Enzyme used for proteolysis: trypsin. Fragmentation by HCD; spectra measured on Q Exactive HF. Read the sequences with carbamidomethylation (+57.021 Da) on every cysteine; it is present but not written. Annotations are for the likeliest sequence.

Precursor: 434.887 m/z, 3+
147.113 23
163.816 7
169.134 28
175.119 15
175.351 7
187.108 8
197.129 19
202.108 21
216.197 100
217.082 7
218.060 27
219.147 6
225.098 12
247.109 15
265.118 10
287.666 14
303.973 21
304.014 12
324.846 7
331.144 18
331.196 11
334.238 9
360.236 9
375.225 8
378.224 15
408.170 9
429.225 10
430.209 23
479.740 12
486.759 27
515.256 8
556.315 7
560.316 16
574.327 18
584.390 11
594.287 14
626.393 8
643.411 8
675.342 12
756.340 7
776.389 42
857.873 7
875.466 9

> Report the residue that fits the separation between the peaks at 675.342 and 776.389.
Gap 101.047: threonine (T), residue mass 101.048.

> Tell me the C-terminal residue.
R, arginine.

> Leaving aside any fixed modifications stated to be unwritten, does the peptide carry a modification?
No.

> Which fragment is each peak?
mz,ion
175.119,y1 +R
360.236,y3 +GK
560.316,y5 +AE
675.342,y6 +D
776.389,y7 +T
875.466,y8 +V
486.759,y9++ +P
218.060,b2 +CG
331.144,b3 +I
429.225,y8-H2O++

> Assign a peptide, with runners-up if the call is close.
CGIPVTDAEGKR
Estimated probability: 99%

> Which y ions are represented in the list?
y1, y3, y5, y6, y7, y8 and y9.

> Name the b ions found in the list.
b2 and b3.